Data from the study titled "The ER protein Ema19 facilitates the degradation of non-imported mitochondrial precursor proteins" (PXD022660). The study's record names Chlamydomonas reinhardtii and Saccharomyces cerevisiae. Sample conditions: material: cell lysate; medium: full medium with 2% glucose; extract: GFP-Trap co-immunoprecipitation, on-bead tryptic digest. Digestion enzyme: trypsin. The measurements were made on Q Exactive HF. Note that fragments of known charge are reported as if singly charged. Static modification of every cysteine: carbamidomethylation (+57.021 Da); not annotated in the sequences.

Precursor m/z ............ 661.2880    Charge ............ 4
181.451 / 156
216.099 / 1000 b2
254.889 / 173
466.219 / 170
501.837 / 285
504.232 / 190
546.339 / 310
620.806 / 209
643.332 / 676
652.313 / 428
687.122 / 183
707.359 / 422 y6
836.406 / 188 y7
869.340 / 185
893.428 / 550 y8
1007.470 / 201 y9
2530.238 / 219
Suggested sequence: SQQGQSDDKTTTEDNNGEEESSKK 60%
Neutral mass: 2641.123 Da